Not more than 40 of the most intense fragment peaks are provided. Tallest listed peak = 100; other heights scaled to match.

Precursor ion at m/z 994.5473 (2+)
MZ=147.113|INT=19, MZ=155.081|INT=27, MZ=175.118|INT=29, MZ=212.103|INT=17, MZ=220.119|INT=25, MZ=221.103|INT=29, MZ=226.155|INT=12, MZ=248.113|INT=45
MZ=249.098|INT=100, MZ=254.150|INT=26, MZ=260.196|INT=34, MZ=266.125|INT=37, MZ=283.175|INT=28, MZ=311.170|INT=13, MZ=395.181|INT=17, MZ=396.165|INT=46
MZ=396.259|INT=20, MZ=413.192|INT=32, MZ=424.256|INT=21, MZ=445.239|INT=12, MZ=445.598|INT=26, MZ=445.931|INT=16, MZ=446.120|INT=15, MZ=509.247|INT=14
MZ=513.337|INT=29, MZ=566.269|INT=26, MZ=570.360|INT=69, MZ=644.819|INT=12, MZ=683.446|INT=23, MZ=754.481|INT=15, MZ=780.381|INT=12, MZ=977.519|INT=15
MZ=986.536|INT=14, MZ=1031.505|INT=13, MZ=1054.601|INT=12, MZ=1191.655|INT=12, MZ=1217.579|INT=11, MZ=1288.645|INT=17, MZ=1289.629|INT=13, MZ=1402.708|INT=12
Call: QHFLGLTHNWAIGPGVLK, probability 0.99
Modified residues: none; Chemical formula: C94H142N26O22; Precursor error: +0.4 ppm; Explained intensity: 67%; Bond coverage: 10 of 17; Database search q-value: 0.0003; Precursor neutral mass: 1987.080 Da; Stretches of unproven order: Q1-H2, L4-T7, N9-W10, P14-V16
Assigned peaks: {"y1": 147.113, "int GP": 155.081, "int GPG": 212.103, "b2-H2O": 248.113, "b2-NH3": 249.098, "int PGV": 254.150, "y2": 260.196, "b2": 266.125, "int GPGV": 311.170, "b3-H2O": 395.181, "b3-NH3": 396.165, "b3": 413.192, "b4-NH3": 509.247, "y5": 513.337, "b5-NH3": 566.269, "y6": 570.360, "b11-NH3²⁺": 644.819, "y7": 683.446, "y8": 754.481, "b9-NH3": 1031.505, "y10": 1054.601, "y11": 1191.655, "b10-NH3": 1217.579}

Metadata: Protein digestion was performed with trypsin. MS2 spectra: HCD, acquired on Q Exactive.